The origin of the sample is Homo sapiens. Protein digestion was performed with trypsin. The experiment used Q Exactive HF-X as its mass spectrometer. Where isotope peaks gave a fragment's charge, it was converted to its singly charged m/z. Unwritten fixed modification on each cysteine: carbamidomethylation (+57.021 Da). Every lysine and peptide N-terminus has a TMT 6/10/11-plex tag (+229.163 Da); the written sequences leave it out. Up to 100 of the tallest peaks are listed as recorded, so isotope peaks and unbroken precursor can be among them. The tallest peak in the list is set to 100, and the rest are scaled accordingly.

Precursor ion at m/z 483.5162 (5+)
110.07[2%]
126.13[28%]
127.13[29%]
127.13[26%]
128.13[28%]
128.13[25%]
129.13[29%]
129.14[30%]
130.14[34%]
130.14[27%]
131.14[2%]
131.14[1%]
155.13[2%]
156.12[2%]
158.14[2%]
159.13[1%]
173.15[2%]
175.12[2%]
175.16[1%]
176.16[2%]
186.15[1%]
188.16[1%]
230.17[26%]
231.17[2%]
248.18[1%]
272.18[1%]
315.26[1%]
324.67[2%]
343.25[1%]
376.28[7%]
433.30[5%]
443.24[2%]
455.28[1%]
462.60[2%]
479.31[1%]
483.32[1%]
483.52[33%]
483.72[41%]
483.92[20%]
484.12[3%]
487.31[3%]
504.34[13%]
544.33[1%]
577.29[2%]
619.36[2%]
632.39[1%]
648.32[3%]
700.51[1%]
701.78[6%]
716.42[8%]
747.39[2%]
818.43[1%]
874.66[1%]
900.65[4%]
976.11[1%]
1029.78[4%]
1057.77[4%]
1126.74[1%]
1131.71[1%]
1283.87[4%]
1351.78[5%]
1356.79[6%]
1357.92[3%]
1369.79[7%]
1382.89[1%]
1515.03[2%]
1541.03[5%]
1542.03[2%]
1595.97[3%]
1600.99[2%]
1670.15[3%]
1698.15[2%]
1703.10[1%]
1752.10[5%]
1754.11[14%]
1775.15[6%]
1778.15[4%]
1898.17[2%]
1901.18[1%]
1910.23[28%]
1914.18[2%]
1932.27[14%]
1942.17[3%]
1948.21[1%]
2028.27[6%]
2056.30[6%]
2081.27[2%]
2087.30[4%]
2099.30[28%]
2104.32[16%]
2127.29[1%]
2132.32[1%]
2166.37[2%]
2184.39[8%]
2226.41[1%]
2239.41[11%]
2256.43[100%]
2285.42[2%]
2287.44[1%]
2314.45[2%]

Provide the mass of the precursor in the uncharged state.
Mass (neutral) 2412.545 Da, computed as (m/z − 1.00728) × 5.

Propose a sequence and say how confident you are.
IKKPEGKPDQK, 0.99

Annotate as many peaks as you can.
* 126.13 = reporter
* 127.13 = reporter
* 127.13 = reporter
* 128.13 = reporter
* 128.13 = reporter
* 129.13 = reporter
* 129.14 = reporter
* 130.14 = reporter
* 130.14 = reporter
* 131.14 = reporter
* 131.14 = reporter
* 230.17 = whole tag
* 231.17 = whole tag isotope
* 315.26 = a1+
* 343.25 = b1+
* 376.28 = y1+
* 483.52 = precursor^5
* 483.72 = precursor^5 isotope
* 483.92 = precursor^5 2nd isotope
* 484.12 = precursor^5 3rd isotope
* 487.31 = y2-NH3+
* 504.34 = y2+
* 619.36 = y3+
* 700.51 = b2+
* 716.42 = y4+
* 1029.78 = a3+
* 1057.77 = b3+
* 1283.87 = b5+
* 1356.79 = y8+
* 1670.15 = a7+
* 1698.15 = b7+
* 1910.23 = b9+

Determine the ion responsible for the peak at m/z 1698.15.
Peak at m/z 1698.15, assigned b7+: the first 7 residues (IKKPEGK), charge 1+.

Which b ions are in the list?
b1, b2, b3, b5, b7 and b9.

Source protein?
Matrin-3 (MATR3, P43243), residues 477 to 487.